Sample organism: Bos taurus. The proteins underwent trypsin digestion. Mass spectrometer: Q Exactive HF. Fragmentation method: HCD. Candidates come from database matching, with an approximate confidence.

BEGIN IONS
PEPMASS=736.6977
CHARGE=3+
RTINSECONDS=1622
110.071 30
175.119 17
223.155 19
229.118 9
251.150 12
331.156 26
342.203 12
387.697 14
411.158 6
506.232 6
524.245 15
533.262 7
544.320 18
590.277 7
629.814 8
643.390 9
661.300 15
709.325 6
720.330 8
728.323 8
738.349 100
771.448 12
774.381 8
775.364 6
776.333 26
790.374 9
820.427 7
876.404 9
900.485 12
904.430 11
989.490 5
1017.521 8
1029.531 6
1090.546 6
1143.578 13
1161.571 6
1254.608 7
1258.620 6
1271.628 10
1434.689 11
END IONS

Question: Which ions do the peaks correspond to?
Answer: y1 = 175.119 | y5 = 544.320 | y6 = 643.390 | y7 = 771.448 | y8 = 900.485 | y9 = 1029.531 | y10 = 1143.578 | y11 = 1271.628 | y12 = 1434.689 | b2 = 251.150 | b5 = 524.245 | b6 = 661.300 | b6^2 = 331.156 | b7 = 774.381 | b7^2 = 387.697 | b9^2 = 533.262 | b10^2 = 590.277 | y11-NH3 = 1254.608 | y12-NH3^2 = 709.325 | b5-H2O = 506.232 | a2 = 223.155 | internal-ID = 229.118 | internal-DSAH = 411.158 | immonium H = 110.071

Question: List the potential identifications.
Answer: HIDSAHLYQNEEQVGQAIR (secure)

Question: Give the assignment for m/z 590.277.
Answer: What appears at m/z 590.277 is b10^2, namely the first 10 residues (HIDSAHLYQN), charge 2+.

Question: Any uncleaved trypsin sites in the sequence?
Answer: There are none.

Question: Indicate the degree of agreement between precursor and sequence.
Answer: Error -0.3 ppm vs. calculated m/z 736.6979.